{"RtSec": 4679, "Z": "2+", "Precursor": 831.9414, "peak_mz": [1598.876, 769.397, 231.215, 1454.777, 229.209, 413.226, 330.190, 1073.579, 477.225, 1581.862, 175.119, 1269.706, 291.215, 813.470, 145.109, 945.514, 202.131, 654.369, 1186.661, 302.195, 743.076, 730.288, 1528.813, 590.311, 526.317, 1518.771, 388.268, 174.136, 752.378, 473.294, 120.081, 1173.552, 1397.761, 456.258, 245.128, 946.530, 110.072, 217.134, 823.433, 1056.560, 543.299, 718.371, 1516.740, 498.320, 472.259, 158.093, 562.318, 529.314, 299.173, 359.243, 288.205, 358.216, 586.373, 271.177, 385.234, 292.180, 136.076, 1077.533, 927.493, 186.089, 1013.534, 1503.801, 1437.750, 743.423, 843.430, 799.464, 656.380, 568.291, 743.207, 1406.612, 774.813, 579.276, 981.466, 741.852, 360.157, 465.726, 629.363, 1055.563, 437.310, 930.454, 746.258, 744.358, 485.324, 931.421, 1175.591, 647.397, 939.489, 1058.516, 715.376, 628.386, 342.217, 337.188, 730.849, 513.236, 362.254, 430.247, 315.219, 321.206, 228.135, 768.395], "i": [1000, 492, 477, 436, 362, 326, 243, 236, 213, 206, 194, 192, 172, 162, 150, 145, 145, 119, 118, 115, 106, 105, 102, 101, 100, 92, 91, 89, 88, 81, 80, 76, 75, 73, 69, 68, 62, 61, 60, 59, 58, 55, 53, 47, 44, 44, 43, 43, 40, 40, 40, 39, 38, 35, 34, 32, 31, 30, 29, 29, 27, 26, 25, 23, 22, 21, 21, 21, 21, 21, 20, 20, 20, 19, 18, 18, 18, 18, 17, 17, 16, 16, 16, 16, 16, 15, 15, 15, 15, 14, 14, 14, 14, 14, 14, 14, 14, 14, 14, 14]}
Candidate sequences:
1. [iTRAQ4plex]-GQM[Oxidation]LQDPFLNALR (99%)
Modified residues: an iTRAQ 4-plex tag on the N-terminus and oxidation on M3
Molecular formula: C70[13C]3H119N20[15N]O21S
Calculated monoisotopic mass: 1661.8681 Da
Explained intensity: 46%
Bonds covered: 10 of 12
Order not shown by the fragments: D6-P7, L9-N10
Matched peaks: y1 (175.119), y2 (288.205), y3 (359.243), y5 (586.373), y8 (945.514), y9 (1073.579), y10 (1186.661), b1 (202.131), b2 (330.190), b3 (477.225), b4 (590.311), b5 (718.371), b7 (930.454), b8 (1077.533), y1-NH3 (158.093), y2-NH3 (271.177), y3-NH3 (342.217), y4-NH3 (456.258), y7-NH3 (813.470), y8-H2O (927.493), y9-H2O (1055.563), y9-NH3 (1056.560), y11-CH4SO (1269.706), y12-CH4SO (1397.761), b3-CH4SO (413.226), b5-CH4SO (654.369), b6-CH4SO (769.397), a1 (174.136), a2 (302.195), a4 (562.318), p-NH3++ (823.433), internal-LNA (299.173), internal-PFL (358.216), internal-DPF (360.157), internal-PFLN (472.259), internal-PFLNAL (656.380), F immonium (120.081), cleaved tag (145.109)

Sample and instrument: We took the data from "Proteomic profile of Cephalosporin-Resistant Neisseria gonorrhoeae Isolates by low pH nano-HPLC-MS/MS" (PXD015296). The sample was sourced from Neisseria gonorrhoeae. The sample: material: cells; medium: GC agar; time: 20 h growth; extract: whole-cell lysate, tryptic peptides; itraq channels: reference strain ATCC 49226 (114) and three cephalosporin-resistant clinical isolates (115, 116, 117). Digest: trypsin. Instrument of acquisition: Q Exactive.